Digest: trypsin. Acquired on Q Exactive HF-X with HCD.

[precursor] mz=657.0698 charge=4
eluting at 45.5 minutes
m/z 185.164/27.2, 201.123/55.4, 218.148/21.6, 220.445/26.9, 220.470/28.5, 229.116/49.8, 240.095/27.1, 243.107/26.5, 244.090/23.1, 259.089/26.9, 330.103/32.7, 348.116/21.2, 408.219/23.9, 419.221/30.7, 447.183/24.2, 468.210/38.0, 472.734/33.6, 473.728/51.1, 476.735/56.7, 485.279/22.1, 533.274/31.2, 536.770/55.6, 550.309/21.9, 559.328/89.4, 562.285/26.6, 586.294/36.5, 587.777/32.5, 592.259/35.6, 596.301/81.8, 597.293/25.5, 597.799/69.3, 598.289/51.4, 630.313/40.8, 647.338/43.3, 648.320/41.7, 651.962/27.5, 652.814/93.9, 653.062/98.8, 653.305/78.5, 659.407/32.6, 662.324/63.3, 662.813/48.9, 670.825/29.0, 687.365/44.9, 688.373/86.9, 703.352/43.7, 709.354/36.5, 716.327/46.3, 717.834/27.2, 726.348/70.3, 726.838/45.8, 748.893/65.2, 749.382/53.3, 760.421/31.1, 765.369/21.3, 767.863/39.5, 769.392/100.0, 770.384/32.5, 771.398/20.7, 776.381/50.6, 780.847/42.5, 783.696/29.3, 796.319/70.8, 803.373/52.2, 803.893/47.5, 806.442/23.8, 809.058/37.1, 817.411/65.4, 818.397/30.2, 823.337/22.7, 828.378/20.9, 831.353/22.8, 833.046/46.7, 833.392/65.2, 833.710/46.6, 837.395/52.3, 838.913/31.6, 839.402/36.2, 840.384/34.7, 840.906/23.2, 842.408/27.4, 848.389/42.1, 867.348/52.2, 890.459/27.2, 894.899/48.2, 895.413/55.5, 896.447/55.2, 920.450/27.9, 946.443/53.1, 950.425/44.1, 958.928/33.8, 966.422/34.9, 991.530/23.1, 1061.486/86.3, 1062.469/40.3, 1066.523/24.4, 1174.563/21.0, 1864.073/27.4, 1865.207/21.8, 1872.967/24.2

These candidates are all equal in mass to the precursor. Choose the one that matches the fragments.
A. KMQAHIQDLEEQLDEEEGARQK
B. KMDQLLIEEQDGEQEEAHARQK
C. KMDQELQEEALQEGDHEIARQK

Best fit: A
Series b and y, matched ions: 21 for A, 3 for B and 2 for C.

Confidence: secure
Peak labels: 419.221 = b7^2, 473.728 = y8^2, 476.735 = b8^2, 485.279 = y4-NH3, 533.274 = b9^2, 559.328 = y5, 587.777 = y10^2, 596.301 = b5, 597.799 = b10^2, 652.814 = precursor-NH3^4, 653.062 = precursor-NH3^4 13C, 653.305 = b11-H2O^2, 662.324 = b11^2, 688.373 = y6, 716.327 = y12^2, 717.834 = b12-NH3^2, 726.348 = b12^2, 780.847 = y13^2, 817.411 = y7, 828.378 = y14-H2O^2, 833.046 = y21^3, 837.395 = y14^2, 840.384 = b14^2, 894.899 = y15^2, 946.443 = y8, 950.425 = y16-NH3^2, 958.928 = y16^2, 1061.486 = y9, 1062.469 = b18^2, 1174.563 = y10